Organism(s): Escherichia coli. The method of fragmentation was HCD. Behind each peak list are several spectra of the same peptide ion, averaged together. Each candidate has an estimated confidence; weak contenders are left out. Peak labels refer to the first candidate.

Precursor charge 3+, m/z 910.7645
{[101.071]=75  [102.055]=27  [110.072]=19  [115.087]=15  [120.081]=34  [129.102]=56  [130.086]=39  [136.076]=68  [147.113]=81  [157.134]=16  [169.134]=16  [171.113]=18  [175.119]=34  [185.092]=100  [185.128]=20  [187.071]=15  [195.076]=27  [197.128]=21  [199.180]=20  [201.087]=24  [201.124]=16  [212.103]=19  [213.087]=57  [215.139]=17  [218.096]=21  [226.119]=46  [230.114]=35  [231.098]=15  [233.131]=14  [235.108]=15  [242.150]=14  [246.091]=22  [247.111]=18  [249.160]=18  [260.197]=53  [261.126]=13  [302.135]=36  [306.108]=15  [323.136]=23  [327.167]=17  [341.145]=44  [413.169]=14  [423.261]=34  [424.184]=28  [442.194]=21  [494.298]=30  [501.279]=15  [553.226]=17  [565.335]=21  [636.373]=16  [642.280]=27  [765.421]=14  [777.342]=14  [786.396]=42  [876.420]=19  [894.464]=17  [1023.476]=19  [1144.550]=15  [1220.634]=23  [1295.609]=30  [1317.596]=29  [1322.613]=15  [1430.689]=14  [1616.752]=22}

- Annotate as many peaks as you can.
  147.113 y1+ +K
260.197 y2+ +I
423.261 y3+ +Y
494.298 y4+ +A
565.335 y5+ +A
636.373 y6+ +A
765.421 y7+ +E
894.464 y8+ +E
1317.596 y13+
1430.689 y14+ +I
1616.752 y16+ +GE
213.087 b2+ +DP
341.145 b3+ +Q
442.194 b4+ +T
642.280 b6+ +EA
129.102 y1-H2O+
130.086 y1-NH3+
195.076 b2-H2O+
323.136 b3-H2O+
424.184 b4-H2O+
553.226 b5-H2O+
185.092 a2+
157.134 internal AI-CO
171.113 internal IG
185.128 internal AI
187.071 internal GE
201.087 internal EA
212.103 internal QT-H2O
226.119 internal PQ
230.114 internal QT
231.098 internal TE
233.131 internal M[+15.9949]I-CO
235.108 internal AY
247.111 internal VM[+15.9949]
261.126 internal M[+15.9949]I
302.135 internal TEA
327.167 internal PQT
101.071 imm. Q
102.055 imm. E
136.076 imm. Y

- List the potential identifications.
  DPQTEAIVM[+15.9949]IGEIGGSAEEEAAAYIK, carrying a sodium ion in place of a proton (+21.982 Da) at an undetermined site
Confidence in the match: high, 99%

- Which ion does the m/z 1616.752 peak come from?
  The ion observed at m/z 1616.752 is y16+. It represents the last 16 residues (GEIGGSAEEEAAAYIK), charge 1+.

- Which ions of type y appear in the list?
  y1, y2, y3, y4, y5, y6, y7, y8, y13, y14 and y16.

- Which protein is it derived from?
  Succinate--CoA ligase [ADP-forming] subunit alpha (sucD, P0AGE9), residues 198 to 223.

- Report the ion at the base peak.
  The ion observed at m/z 185.092 is a2+. It represents the first 2 residues (DP), charge 1+, minus CO.